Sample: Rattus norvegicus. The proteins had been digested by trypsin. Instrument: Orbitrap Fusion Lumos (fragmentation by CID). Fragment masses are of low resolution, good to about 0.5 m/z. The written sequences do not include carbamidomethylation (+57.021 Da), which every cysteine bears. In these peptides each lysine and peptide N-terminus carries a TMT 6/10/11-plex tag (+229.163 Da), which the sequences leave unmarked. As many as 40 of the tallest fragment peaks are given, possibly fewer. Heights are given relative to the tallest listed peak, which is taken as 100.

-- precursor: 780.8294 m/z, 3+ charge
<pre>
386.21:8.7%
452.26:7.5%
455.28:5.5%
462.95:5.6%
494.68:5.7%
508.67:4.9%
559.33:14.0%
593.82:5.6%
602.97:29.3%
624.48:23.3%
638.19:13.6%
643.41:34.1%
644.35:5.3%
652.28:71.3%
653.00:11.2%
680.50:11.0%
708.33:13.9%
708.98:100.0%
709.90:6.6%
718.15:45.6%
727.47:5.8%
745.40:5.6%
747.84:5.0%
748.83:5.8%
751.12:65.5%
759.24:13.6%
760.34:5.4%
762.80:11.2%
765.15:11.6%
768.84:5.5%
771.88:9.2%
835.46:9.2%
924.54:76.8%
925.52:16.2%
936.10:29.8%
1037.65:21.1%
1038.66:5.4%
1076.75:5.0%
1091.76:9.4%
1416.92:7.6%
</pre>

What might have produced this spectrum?
GKGTTITSVLPKPALVA
Posterior probability: 99%

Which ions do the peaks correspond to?
924.54,y7
462.95,y7++
1037.65,y8
508.67,b6++
559.33,b7++
602.97,b8++
652.28,b9++
1416.92,b10
708.98,b10++
936.10,b12++
624.48,b12+++
680.50,b14+++
1076.75,b15++
718.15,b15+++
751.12,b16+++
593.82,b8-H2O++
643.41,b9-H2O++
925.52,y7 isotope
1038.66,y8 isotope

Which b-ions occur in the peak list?
b6, b7, b8, b9, b10, b12, b14, b15 and b16.

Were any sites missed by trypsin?
1 altogether: after K2.